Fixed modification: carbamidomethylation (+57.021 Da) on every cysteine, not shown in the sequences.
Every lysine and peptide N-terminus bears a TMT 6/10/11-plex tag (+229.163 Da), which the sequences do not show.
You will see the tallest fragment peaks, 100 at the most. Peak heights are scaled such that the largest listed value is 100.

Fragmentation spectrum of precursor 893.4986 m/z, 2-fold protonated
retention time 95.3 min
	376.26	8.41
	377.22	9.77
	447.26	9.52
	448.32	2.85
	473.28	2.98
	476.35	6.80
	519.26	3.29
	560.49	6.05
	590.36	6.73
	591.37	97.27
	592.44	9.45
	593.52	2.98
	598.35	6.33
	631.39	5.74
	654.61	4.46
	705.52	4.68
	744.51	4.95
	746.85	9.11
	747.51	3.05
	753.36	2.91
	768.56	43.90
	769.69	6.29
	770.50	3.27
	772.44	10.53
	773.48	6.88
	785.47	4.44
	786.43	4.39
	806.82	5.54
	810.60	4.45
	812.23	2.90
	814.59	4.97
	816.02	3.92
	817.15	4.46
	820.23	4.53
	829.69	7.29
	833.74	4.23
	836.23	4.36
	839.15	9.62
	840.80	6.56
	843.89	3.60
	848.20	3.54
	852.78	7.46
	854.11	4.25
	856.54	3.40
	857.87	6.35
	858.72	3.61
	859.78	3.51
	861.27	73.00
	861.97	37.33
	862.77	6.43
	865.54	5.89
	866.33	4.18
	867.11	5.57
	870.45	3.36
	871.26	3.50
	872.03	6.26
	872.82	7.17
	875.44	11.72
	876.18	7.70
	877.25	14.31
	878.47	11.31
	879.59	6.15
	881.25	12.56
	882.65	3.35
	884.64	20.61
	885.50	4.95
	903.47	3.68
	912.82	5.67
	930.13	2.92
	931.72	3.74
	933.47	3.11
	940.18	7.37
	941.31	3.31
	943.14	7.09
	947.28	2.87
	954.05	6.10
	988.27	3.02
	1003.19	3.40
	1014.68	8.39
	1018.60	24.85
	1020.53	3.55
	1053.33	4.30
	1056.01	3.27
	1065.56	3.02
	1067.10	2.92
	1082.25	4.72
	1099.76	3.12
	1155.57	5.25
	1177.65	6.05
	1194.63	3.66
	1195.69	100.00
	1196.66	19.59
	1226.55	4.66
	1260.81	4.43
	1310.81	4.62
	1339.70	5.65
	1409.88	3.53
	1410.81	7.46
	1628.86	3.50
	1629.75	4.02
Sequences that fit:
1. FVDPSQDHALAK - 0.99
Modifications: only the fixed ones; Calculated mass: 1784.9827 Da; Share of listed intensity explained: 47%; Cleavages seen: 9 of 11; From protein: Afadin (AFDN, P55196); Residues: 499-510; Precursor neutral mass: 1784.983 Da; Residues the ladder does not order: P4-Q6
Identified fragments:
y1	376.26
y2	447.26
y3	560.49
y4	631.39
y5	768.56
y9	1195.69
y10	1310.81
y11	1409.88
b1	377.22
b2	476.35
b3	591.37
b6	903.47
b7	1018.60
b8	1155.57
b9	1226.55
b10	1339.70
b11	1410.81
y6-H2O	865.54
y9-H2O	1177.65
a5	747.51
a6	875.44
prec-H2O++	884.64
b3 isotope	592.44
y5 isotope	769.69
y9 isotope	1196.66

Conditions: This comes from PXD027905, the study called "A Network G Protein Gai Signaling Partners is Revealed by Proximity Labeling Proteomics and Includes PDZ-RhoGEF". Sample from Homo sapiens. Protease for the digest: trypsin. Recorded with CID fragmentation (instrument: Orbitrap Fusion). Fragment masses are of low resolution, good to about 0.5 m/z.